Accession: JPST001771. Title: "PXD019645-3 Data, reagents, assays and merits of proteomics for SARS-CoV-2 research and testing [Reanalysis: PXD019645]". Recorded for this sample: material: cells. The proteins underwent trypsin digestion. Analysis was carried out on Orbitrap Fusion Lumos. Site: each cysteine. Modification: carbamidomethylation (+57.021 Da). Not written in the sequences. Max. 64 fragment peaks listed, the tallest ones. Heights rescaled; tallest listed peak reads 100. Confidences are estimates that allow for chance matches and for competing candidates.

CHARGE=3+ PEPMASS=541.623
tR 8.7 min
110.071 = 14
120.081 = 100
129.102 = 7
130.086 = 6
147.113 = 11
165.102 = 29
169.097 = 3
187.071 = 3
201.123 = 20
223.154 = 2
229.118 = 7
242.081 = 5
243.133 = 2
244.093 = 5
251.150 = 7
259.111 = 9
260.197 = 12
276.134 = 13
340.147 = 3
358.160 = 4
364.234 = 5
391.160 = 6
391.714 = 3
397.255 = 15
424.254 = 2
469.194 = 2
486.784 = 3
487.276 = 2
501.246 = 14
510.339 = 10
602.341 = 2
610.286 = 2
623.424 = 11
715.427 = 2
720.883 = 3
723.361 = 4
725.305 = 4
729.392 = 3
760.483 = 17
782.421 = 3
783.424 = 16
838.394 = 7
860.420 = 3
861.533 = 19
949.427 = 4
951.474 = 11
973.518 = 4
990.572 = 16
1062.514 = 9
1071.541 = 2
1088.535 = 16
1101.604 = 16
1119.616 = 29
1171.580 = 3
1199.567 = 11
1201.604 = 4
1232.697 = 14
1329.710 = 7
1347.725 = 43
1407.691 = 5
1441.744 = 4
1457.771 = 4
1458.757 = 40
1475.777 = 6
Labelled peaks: 147.11 y(1), 260.20 y(2), 397.26 y(3), 510.34 y(4), 623.42 y(5), 760.48 y(6), 861.53 y(7), 990.57 y(8), 1119.62 y(9), 1232.70 y(10), 1347.73 y(11), 1475.78 y(12), 276.13 b(2), 391.16 b(3), 129.10 y(1)-H2O, 130.09 y(1)-NH3, 486.78 y(8)-H2O²⁺, 487.28 y(8)-NH3²⁺, 1101.60 y(9)-H2O, 1329.71 y(11)-H2O, 1457.77 y(12)-H2O, 729.39 y(12)-H2O²⁺, 259.11 b(2)-NH3, 201.12 internal-DI-CO, 223.15 internal-HL-CO, 229.12 internal-DI, 243.13 internal-IE, 244.09 internal-QD, 251.15 internal-HL, 340.15 internal-DIE-H2O, 358.16 internal-DIE, 364.23 internal-HLI, 110.07 immonium H, 120.08 immonium F
Proposed peptides:
  FQDIEETHLIHIK [99%]
Modifications: none
Share of listed intensity explained: 67%
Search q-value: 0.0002
Precursor neutral mass: 1621.847 Da
Residues the ladder does not order: none